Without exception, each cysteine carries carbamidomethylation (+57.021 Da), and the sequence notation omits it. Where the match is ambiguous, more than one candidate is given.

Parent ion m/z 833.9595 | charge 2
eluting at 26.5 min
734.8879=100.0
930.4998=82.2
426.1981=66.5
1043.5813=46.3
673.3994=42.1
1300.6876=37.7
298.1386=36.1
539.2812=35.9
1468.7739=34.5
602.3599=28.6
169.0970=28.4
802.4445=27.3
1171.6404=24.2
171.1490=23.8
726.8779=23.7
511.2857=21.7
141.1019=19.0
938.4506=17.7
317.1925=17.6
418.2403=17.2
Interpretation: VVPAEQLQEAALTAAR
Confidence: highly likely, 85%
Close rivals: VVPAEQLQEAALATAR - less likely, 10%
The evidence is split between these peptides.
Theoretical neutral mass: 1665.9050 Da
Precursor mass error: -0.3 ppm
Intensity explained: 91%
Cleavages seen: 10 of 15
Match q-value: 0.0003
Observed mass: 1665.904 Da
Identified fragments (first sequence): 141.1019 int PA-CO, 169.0970 int PA, 171.1490 a2, 298.1386 int PAE, 317.1925 y3, 418.2403 y4, 426.1981 int PAEQ, 539.2812 int PAEQL, 602.3599 y6, 673.3994 y7, 734.8879 y14++, 802.4445 y8, 930.4998 y9, 1043.5813 y10, 1171.6404 y11, 1300.6876 y12, 1468.7739 y14

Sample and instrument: Peptides were generated by digestion with trypsin. The experiment used Orbitrap Astral as its mass spectrometer.